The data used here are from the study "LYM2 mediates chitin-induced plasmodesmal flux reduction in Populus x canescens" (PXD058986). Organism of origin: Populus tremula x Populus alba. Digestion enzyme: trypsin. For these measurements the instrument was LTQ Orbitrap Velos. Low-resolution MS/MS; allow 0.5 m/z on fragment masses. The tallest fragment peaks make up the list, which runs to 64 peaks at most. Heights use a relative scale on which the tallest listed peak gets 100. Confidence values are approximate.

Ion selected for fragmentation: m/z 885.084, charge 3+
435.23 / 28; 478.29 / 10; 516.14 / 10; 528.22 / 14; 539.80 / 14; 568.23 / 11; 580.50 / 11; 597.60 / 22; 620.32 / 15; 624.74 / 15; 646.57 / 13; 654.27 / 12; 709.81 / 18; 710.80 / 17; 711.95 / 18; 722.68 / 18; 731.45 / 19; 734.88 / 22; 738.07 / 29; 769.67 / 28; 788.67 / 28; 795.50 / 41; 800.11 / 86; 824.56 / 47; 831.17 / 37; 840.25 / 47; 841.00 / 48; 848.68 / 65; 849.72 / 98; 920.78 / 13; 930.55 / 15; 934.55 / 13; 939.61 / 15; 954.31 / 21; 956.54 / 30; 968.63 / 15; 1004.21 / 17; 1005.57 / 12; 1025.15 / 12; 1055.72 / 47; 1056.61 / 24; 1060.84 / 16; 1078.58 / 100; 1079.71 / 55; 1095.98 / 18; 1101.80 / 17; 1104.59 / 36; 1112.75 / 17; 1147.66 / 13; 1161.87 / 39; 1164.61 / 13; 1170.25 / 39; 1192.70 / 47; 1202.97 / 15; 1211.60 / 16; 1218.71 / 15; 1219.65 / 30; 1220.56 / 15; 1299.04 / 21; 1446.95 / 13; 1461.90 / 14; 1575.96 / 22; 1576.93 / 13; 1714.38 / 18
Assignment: NTVDPTTQVVYNENPDANFVSSNK
Match confidence: 90%
Modifications: none
Elemental formula: C113H173N31O43
Intensity explained: 49%
Backbone bonds with an ion: 11 of 23
Peak labels: 435.23 [y4+], 795.50 [y7+], 1078.58 [y10+], 539.80 [y10++], 1192.70 [y11+], 800.11 [y14++], 849.72 [y15++], 1112.75 [y20++], 1170.25 [y21++], 1219.65 [y22++], 956.54 [b9+], 1055.72 [b10+], 1218.71 [b11+], 1461.90 [b13+], 731.45 [b13++], 1575.96 [b14+], 788.67 [b14++], 1060.84 [b19++], 939.61 [b9-NH3+], 722.68 [b13-H2O++], 1056.61 [b10+ 13C], 1079.71 [y10+ 13C], 1576.93 [b14+ 13C]